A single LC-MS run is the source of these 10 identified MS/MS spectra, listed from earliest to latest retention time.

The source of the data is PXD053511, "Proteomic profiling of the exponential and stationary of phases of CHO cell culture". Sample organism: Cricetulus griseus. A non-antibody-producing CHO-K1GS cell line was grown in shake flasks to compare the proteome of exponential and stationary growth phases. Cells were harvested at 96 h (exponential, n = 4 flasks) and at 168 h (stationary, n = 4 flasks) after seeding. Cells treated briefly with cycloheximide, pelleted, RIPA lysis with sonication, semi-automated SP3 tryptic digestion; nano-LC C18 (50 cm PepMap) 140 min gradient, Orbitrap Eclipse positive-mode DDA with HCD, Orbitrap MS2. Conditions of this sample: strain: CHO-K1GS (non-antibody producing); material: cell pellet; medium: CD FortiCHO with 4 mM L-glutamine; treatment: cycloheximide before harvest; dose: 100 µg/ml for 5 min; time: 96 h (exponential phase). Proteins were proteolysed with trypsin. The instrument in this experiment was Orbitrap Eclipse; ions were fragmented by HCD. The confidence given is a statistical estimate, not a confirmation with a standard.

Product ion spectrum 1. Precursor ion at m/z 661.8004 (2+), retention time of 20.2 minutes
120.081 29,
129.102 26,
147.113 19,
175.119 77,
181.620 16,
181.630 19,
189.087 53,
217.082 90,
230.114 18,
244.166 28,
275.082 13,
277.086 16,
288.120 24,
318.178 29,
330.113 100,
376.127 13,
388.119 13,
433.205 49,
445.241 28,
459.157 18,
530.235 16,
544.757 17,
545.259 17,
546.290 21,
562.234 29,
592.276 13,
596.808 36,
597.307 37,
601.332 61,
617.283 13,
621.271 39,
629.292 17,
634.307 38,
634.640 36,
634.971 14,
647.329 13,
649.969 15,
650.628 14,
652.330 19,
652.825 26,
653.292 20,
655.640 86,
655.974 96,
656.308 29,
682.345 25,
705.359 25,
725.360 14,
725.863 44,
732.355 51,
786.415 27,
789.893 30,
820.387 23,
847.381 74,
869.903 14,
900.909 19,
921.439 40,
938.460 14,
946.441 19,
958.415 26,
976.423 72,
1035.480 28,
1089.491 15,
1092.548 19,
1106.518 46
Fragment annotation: 129.10 y1-H2O; 147.11 y1; 189.09 a2; 217.08 b2; 244.17 y2; 288.12 b3; 445.24 y5; 544.76 y11-H2O^2; 545.26 y11-H2O^2+i; 592.28 y6; 705.36 y7; 820.39 y8; 921.44 y9; 1035.48 y10; 1089.49 y11-NH3; 1106.52 y11
Best hit: SEANTDLM(ox)GGSPK
Chance of being right: 99%
Modifications: oxidation on M8
Explained intensity: 24%
Neutral mass: 1321.586 Da
Another precursor seems to contribute: EAM(ox)EDGEIDGNK (2+), giving 318.18 y3; 433.21 y4; 546.29 y5; 732.36 y7; 847.38 y8; 976.42 y9

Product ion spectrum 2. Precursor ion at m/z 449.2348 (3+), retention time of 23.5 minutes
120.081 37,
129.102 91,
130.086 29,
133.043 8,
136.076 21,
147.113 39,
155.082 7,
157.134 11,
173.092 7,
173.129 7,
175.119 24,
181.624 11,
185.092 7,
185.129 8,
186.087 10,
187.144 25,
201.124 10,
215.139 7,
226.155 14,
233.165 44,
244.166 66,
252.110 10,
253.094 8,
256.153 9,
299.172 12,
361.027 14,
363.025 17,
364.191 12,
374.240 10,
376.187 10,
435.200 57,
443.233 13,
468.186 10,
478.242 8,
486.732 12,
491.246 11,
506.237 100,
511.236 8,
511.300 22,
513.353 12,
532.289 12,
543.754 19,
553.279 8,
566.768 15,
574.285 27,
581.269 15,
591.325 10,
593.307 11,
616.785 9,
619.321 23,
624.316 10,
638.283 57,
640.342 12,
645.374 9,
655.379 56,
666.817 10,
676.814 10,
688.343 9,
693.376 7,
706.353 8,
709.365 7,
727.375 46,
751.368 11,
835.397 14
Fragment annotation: 129.10 y1-H2O; 130.09 y1-NH3; 136.08 Y immonium; 147.11 y1; 256.15 y4^2; 364.19 y6^2; 374.24 y3; 435.20 b3; 443.23 p-H2O^3; 468.19 internal-SEHN; 478.24 a4; 486.73 b8^2; 506.24 b4; 511.30 y4; 543.75 b9^2; 591.33 a5; 619.32 b5; 640.34 y5; 688.34 b6-H2O; 706.35 b6; 709.37 y6-H2O; 727.38 y6; 835.40 b7
Best hit: RYDALSEHNLK
Chance of being right: 99%
Modifications: none
Explained intensity: 46%
Neutral mass: 1344.683 Da

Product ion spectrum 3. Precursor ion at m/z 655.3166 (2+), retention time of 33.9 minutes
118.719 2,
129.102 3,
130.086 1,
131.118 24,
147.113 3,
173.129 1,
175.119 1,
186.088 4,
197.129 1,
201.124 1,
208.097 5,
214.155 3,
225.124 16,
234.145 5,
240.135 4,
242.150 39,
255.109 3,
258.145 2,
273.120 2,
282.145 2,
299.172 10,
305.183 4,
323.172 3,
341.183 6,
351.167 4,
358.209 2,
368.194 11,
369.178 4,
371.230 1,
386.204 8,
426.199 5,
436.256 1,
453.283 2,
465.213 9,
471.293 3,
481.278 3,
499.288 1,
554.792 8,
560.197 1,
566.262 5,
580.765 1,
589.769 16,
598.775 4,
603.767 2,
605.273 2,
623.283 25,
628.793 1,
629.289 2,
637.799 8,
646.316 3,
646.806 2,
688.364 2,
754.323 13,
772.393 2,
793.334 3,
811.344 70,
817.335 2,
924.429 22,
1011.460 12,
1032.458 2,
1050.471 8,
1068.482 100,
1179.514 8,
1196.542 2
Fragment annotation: 129.10 y1-H2O; 130.09 y1-NH3; 147.11 y1; 173.13 internal-SI-CO; 186.09 internal-QG; 201.12 internal-SI; 214.16 a2; 225.12 b2-NH3; 234.15 y2; 240.14 internal-GSI-H2O; 242.15 b2; 255.11 internal-QGS-H2O; 258.15 internal-GSI; 273.12 internal-QGS; 282.15 b3-NH3; 299.17 b3; 305.18 y3; 358.21 a4; 368.19 b4-H2O; 369.18 b4-NH3; 386.20 b4; 465.21 y4; 471.29 a5; 481.28 b5-H2O; 499.29 b5; 566.26 y5; 589.77 y12-H2O^2; 598.78 y12^2; 605.27 y6-H2O; 623.28 y6; 646.32 p-H2O^2; 646.81 p-NH3^2; 754.32 y7; 793.33 y8-H2O; 811.34 y8; 924.43 y9; 1011.46 y10; 1050.47 y11-H2O; 1068.48 y11; 1179.51 y12-NH3; 1196.54 y12
Best hit: LQGSIGMGTC(cam)ASK
Chance of being right: 99%
Modifications: carbamidomethylation on C10
Explained intensity: 83%
Neutral mass: 1308.619 Da

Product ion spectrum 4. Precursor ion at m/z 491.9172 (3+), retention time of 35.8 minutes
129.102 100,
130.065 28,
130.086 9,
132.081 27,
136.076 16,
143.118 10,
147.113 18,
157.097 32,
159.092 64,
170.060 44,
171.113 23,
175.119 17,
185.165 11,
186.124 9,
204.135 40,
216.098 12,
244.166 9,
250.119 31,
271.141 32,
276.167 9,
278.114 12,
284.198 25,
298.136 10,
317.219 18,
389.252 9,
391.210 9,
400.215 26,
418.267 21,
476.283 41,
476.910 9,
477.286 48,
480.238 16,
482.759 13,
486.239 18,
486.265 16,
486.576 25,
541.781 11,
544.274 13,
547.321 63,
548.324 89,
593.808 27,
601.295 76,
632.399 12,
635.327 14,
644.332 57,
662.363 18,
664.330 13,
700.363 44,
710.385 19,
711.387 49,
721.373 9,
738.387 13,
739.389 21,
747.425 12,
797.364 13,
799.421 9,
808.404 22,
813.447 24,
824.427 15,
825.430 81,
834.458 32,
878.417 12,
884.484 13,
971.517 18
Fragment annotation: 129.10 y1-H2O; 130.09 y1-NH3; 147.11 y1; 159.09 W immonium; 186.12 y2-H2O; 204.14 y2; 317.22 y3; 418.27 y4; 486.24 p-NH3^3; 486.27 y9^2; 486.58 p-NH3^3+i; 541.78 y10-NH3^2; 593.81 y11^2; 632.40 y6; 635.33 y12-H2O^2; 644.33 y12^2; 747.43 y7; 834.46 y8; 971.52 y9
Best hit: WTSQHSDTLTLGK
Chance of being right: 99%
Modifications: none
Explained intensity: 31%
Neutral mass: 1472.730 Da
Another precursor seems to contribute: GVNYASITR (2+), giving 157.10 b2; 175.12 y1; 271.14 b3; 276.17 y2; 389.25 y3; 476.28 y4; 547.32 y5; 710.39 y6; 824.43 y7

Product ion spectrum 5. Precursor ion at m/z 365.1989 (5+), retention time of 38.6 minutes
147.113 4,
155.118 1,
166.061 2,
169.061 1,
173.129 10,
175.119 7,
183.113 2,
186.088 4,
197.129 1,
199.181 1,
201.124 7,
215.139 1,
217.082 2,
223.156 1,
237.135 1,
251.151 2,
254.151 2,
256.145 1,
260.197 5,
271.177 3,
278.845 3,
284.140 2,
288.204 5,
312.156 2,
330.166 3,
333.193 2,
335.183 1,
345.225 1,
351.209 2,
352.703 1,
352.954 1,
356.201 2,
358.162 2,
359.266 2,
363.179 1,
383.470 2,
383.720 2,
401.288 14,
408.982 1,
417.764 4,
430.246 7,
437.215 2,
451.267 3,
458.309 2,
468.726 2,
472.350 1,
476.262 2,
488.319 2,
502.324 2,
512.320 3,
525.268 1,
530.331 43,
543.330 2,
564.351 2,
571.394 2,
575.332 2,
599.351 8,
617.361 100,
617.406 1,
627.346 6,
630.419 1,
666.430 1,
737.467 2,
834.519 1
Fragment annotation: 147.11 y1; 260.20 y2; 278.85 y8^3; 359.27 y3; 417.76 y8^2; 472.35 y4; 666.43 y6; 737.47 y7; 834.52 y8
Best hit: DGELHVAEHPAGHLVLK
Chance of being right: 90%
Modifications: none
Explained intensity: 8%
Neutral mass: 1820.958 Da

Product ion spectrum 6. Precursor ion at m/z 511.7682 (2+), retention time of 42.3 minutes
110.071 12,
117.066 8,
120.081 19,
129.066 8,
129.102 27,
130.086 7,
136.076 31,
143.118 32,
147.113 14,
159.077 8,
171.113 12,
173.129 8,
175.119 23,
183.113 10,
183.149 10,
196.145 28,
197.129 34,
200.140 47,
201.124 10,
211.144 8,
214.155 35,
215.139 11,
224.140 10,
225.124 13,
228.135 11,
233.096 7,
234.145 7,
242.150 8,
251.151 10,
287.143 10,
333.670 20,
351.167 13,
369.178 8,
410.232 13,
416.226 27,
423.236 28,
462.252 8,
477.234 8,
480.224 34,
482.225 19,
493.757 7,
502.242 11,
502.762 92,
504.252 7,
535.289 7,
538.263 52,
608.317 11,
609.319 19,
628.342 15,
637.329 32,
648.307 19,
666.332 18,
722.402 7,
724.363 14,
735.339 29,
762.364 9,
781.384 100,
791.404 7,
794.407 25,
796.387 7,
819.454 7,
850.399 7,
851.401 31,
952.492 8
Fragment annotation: 120.08 F immonium; 175.12 y1; 214.16 a2; 224.14 b2-H2O; 225.12 b2-NH3; 242.15 b2; 369.18 b4-NH3; 423.24 y3; 502.76 p-H2O^2; 538.26 y4; 637.33 y5; 724.36 y6; 781.38 y7
Best hit: QIGSVDTFR
Chance of being right: 99%
Modifications: none
Explained intensity: 36%
Neutral mass: 1021.522 Da

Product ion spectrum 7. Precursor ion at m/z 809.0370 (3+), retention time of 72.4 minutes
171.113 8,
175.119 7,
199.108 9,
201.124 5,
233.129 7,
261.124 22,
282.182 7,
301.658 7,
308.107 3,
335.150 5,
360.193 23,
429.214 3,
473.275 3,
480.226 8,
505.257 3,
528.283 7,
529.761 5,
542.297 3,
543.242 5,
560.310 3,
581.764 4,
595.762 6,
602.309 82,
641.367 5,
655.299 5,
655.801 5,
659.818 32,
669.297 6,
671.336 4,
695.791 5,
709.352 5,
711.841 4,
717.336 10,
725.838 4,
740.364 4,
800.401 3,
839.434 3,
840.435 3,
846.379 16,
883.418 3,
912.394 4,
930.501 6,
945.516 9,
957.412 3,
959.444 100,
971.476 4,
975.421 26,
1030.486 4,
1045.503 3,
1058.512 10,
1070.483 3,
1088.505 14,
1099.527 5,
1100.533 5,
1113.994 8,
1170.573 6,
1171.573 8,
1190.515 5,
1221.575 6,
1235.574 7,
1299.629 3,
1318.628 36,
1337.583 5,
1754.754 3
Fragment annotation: 171.11 a2; 175.12 y1; 199.11 b2; 301.66 y5^2; 308.11 internal-FC(cam); 335.15 y2; 505.26 y4; 543.24 b6; 595.76 b11^2; 602.31 y5; 669.30 b12^2; 671.34 b7; 717.34 y6; 725.84 b13^2; 846.38 y7; 883.42 b9; 912.39 b16^2; 957.41 y8-H2O; 975.42 y8; 1030.49 b10; 1070.48 y18^2; 1088.51 y9; 1113.99 y19^2; 1190.52 b11; 1235.57 y10; 1337.58 b12; 1754.75 y14
Best hit: TPSGAEKPDFC(cam)FLEEDPGIC(cam)R
Chance of being right: 99%
Modifications: carbamidomethylation on C11 and carbamidomethylation on C20
Explained intensity: 41%
Neutral mass: 2424.089 Da
Another precursor seems to contribute: LSVPYVPQVTDEDR (2+), giving 201.12 b2; 560.31 b5; 959.44 y8; 1058.51 y9; 1221.58 y10; 1318.63 y11

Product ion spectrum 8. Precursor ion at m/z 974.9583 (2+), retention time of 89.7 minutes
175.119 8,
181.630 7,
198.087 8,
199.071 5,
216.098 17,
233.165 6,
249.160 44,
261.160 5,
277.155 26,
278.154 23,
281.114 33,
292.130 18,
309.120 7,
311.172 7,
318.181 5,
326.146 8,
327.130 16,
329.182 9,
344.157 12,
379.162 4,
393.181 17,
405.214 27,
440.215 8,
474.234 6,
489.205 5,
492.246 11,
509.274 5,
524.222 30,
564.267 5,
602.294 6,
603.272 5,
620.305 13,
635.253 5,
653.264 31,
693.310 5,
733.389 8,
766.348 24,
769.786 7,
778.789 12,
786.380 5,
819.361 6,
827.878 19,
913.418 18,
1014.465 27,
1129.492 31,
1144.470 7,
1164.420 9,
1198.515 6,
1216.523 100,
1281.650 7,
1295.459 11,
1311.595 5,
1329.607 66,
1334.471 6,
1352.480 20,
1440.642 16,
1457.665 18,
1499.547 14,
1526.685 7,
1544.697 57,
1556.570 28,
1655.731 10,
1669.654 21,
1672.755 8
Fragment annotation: 198.09 internal-QS-H2O; 216.10 internal-QS; 233.17 internal-FL-CO; 249.16 a2; 261.16 internal-FL; 277.16 b2; 278.15 y2; 292.13 internal-YQ; 311.17 internal-SQL-H2O; 326.15 internal-QSQ-H2O; 329.18 internal-SQL; 344.16 internal-QSQ; 379.16 internal-YQS; 393.18 y3; 405.21 b3; 474.23 b4-H2O; 489.21 internal-LEMD; 492.25 b4; 524.22 y4; 602.29 b5-H2O; 603.27 b5-NH3; 620.31 b5; 635.25 y5-H2O; 653.26 y5; 733.39 b6; 766.35 y6; 827.88 y14-H2O^2; 913.42 y7; 1014.47 y8; 1129.49 y9; 1198.52 y10-H2O; 1216.52 y10; 1311.60 y11-H2O; 1329.61 y11; 1440.64 y12-NH3; 1457.67 y12; 1526.69 y13-H2O; 1544.70 y13; 1655.73 y14-NH3; 1672.76 y14
Best hit: LYQSQLSDTFLEMDMK
Chance of being right: 99%
Modifications: none
Explained intensity: 75%
Neutral mass: 1947.902 Da
Another precursor seems to contribute: KEESEESDDDMGFGLFD (2+), giving 281.11 y2; 1164.42 b10; 1295.46 b11; 1352.48 b12; 1499.55 b13; 1556.57 b14; 1669.65 b15

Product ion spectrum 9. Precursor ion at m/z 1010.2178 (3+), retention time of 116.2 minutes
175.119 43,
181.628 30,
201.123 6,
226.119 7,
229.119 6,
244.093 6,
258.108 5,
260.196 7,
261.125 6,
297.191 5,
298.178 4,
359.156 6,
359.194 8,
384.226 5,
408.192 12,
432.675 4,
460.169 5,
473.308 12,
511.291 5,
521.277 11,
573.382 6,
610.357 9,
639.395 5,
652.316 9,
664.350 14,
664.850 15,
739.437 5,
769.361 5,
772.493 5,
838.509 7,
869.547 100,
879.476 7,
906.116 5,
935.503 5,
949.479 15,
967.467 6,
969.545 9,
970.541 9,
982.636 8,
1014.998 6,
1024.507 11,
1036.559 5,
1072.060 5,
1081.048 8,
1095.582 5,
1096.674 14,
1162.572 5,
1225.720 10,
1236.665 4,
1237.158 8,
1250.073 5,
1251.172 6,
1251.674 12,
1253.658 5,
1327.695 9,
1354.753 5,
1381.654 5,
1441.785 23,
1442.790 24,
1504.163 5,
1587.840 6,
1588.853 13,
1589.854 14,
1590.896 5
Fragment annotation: 260.20 y2; 297.19 internal-PAK; 298.18 internal-IPS; 359.16 internal-GSVD; 460.17 internal-SEEN; 473.31 y4; 511.29 internal-PSLVN; 610.36 internal-PSLVNV; 664.35 b13^2; 664.85 b13^2+i; 772.49 y7; 838.51 b8; 869.55 y8; 969.55 b9; 970.54 b9+i; 982.64 y9; 1015.00 b19-H2O^2; 1095.58 b11-H2O; 1096.67 y10; 1225.72 y11; 1327.70 b13; 1354.75 y12; 1441.79 y13; 1442.79 y13+i; 1587.84 b15; 1588.85 y14; 1589.85 y14+i
Best hit: VPAKLESLMGSVDLFSEENIPSLVNVLK
Chance of being right: 90%
Modifications: none
Explained intensity: 53%
Neutral mass: 3027.632 Da

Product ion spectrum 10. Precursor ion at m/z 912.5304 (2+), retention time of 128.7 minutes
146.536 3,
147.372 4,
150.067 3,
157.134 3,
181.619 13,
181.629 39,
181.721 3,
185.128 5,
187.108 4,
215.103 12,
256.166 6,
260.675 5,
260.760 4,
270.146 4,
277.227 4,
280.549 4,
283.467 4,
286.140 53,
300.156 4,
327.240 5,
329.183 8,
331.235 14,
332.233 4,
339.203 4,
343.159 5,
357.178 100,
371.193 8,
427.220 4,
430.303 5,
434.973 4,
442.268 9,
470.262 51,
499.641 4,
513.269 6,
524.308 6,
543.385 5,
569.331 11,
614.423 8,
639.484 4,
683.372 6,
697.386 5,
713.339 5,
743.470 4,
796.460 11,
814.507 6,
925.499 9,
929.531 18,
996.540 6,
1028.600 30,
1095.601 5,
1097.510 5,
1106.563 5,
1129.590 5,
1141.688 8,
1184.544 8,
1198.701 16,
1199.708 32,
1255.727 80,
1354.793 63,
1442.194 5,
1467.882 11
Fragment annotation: 157.13 internal-AI-CO; 185.13 internal-AI; 187.11 a2; 215.10 b2; 256.17 internal-AAI; 286.14 b3; 329.18 a4; 331.24 y3; 357.18 b4; 430.30 y4; 442.27 a5; 470.26 b5; 543.39 y5; 569.33 b6; 614.42 y6; 683.37 b8; 743.47 y7; 796.46 b9; 814.51 y8; 929.53 y9; 1028.60 y10; 1141.69 y11; 1198.70 y12; 1255.73 y13; 1354.79 y14; 1467.88 y15
Best hit: DVAAIVGGLVDAEALVALK
Chance of being right: 99%
Modifications: none
Explained intensity: 70%
Neutral mass: 1823.046 Da